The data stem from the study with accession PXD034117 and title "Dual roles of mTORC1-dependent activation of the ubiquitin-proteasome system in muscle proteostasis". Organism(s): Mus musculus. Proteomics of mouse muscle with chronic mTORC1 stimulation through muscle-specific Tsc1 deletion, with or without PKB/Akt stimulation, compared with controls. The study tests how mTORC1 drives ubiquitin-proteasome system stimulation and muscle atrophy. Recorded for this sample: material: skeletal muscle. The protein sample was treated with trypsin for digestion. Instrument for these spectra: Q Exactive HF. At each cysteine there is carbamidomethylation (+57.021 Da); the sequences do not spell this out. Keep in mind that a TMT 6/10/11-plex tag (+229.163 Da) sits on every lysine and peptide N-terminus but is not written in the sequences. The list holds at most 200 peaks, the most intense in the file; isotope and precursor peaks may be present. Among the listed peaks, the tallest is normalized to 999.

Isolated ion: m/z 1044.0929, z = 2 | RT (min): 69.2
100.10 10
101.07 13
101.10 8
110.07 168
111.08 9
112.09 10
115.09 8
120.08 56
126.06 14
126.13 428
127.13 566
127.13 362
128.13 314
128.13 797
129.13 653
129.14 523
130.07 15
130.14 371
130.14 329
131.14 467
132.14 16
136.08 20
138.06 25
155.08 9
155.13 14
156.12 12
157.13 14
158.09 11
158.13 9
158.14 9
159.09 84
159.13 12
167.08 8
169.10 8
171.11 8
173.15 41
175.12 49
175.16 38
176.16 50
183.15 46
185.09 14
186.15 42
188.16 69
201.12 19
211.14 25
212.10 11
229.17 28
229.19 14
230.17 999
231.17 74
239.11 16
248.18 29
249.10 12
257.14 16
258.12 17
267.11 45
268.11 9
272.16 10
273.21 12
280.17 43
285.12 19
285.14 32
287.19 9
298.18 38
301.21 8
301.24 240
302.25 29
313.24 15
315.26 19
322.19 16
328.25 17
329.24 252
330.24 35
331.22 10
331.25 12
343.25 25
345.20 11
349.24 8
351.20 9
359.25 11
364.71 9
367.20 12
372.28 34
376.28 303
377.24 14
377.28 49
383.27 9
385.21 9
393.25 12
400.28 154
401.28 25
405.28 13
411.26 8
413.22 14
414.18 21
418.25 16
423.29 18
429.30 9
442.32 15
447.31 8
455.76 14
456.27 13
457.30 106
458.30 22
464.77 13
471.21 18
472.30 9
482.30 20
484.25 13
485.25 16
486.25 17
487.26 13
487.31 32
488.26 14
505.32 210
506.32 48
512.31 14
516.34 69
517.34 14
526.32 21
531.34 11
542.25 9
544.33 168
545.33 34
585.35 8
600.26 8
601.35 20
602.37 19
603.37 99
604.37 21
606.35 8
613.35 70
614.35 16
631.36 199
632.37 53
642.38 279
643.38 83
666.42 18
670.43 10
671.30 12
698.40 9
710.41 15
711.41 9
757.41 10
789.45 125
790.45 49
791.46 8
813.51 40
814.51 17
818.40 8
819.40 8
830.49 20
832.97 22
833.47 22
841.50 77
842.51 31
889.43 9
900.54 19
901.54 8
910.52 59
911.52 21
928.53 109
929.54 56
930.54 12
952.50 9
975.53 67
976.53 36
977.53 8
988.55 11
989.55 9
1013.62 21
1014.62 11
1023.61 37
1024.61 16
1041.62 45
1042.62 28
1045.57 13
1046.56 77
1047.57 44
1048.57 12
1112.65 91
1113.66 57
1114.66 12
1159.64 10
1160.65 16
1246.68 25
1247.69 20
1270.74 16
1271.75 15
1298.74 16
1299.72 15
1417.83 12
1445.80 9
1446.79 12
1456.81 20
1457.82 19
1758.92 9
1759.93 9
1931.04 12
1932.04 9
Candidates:
#1 VAGSSPISIAWFHEK | near certain
Modified residues: only the fixed ones
Theoretical neutral mass: 2086.1617 Da
Error: +4.6 ppm
Matched intensity: 88%
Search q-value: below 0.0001
Neutral mass: 2086.171 Da
Peak annotations: tag ion = 230.17 | reporter = 128.13 | reporter = 129.13 | reporter = 127.13 | reporter = 129.14 | reporter = 131.14 | reporter = 126.13 | reporter = 130.14 | reporter = 127.13 | reporter = 130.14 | reporter = 128.13 | y1+ = 376.28 | y3+ = 642.38 | b1+ = 329.24 | a1+ = 301.24 | y2+ = 505.32 | b5+ = 631.36 | immonium H = 110.07 | b4+ = 544.33 | b2+ = 400.28 | y4+ = 789.45 | b8+ = 928.53 | b3+ = 457.30 | a5+ = 603.37 | b10+ = 1112.65 | immonium W = 159.09 | y3+ M+1 = 643.38 | b7+ = 841.50 | y6+ = 1046.56 | tag ion M+1 = 231.17 | b5-H2O+ = 613.35 | a4+ = 516.34 | y5+ = 975.53 | b8-H2O+ = 910.52 | b10+ M+1 = 1113.66 | b8+ M+1 = 929.54 | immonium F = 120.08 | b5+ M+1 = 632.37 | y1+ M+1 = 377.28 | y4+ M+1 = 790.45 | y2+ M+1 = 506.32 | int(PI-CO) = 183.15 | b9+ = 1041.62 | int(HE) = 267.11 | y6+ M+1 = 1047.57 | int(SPI-H2O) = 280.17 | a7+ = 813.51 | int(SPI) = 298.18 | b9-H2O+ = 1023.61 | y5+ M+1 = 976.53 | b1+ M+1 = 330.24 | b4+ M+1 = 545.33 | a2+ = 372.28 | y2-H2O+ = 487.31 | int(FH) = 285.14 | b7+ M+1 = 842.51 | a1+ M+1 = 302.25 | b9+ M+1 = 1042.62 | y8+ = 1246.68 | b2+ M+1 = 401.28 | int(PI) = 211.14 | b3+ M+1 = 458.30 | b4-H2O+ = 526.32 | int(FHE) = 414.18 | b8-H2O+ M+1 = 911.52 | a9+ = 1013.62 | a5+ M+1 = 604.37 | int(PISIA) = 482.30 | y8+ M+1 = 1247.69 | y10+ = 1456.81 | int(IS) = 201.12 | y10+ M+1 = 1457.82 | a8+ = 900.54 | int(WFH) = 471.21 | int(AW) = 258.12 | a7+ M+1 = 814.51 | reporter M+1 = 132.14 | b5-H2O+ M+1 = 614.35 | b11+ = 1298.74 | int(FH-CO) = 257.14 | b9-H2O+ M+1 = 1024.61 | a11+ = 1270.74 | int(HE-CO) = 239.11 | a11+ M+1 = 1271.75 | b6-H2O+ = 710.41 | int(SP) = 185.09 | a4+ M+1 = 517.34 | b8+ M+2 = 930.54 | y6+ M+2 = 1048.57 | int(HE-H2O) = 249.10 | b10+ M+2 = 1114.66 | b12+ M+1 = 1446.79 | y1-NH3+ = 359.25 | a9+ M+1 = 1014.62 | y7+ = 1159.64 | int(SIA) = 272.16 | int(AWFH) = 542.25 | immonium H M+1 = 111.08 | a3+ = 429.30 | b12+ = 1445.80 | int(HE) M+1 = 268.11 | int(SSPI) = 385.21 | b6-H2O+ M+1 = 711.41 | int(WFHE) = 600.26 | a8+ M+1 = 901.54 | int(SP-H2O) = 167.08 | int(PISI) = 411.26 | y4+ M+2 = 791.46 | y5+ M+2 = 977.53